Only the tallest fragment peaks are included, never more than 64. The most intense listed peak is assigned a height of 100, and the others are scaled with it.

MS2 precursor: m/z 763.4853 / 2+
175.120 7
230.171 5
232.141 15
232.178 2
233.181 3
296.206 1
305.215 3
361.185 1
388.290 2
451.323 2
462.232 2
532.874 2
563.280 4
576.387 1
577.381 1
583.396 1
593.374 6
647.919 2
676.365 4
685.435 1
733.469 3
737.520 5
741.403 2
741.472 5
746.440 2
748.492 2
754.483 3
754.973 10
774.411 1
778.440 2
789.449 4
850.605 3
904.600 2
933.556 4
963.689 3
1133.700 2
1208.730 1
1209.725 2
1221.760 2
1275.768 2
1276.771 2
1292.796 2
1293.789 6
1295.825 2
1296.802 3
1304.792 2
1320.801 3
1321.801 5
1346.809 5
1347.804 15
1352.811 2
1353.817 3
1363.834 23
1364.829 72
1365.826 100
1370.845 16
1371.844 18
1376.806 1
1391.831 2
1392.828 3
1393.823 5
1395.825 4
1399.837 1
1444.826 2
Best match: (tmtpro)-K(tmtpro)ILTTEGR, 99%
Molecular formula: C55[13C]14H122N14[15N]4O19; Monoisotopic mass: 1524.9485 Da; Error: +5.0 ppm; Organism: Mus musculus; Observed mass: 1524.956 Da; Order not shown by the fragments: none
Assignments:
y1: 175.12
y2: 232.14
y3: 361.19
y4: 462.23
y5: 563.28
y6: 676.37
y7: 789.45
b1: 737.52
b2: 850.61
b3: 963.69
b4^2+: 532.87
b5^2+: 583.40
b6^2+: 647.92
precursor-H2O^2+: 754.48
precursor-NH3^2+: 754.97
cleaved tag: 305.22

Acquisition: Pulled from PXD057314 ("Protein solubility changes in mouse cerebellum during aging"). Organism of origin: Mus musculus. enzyme=trypsin. Mass spectrometer Orbitrap Exploris 480, fragmentation HCD.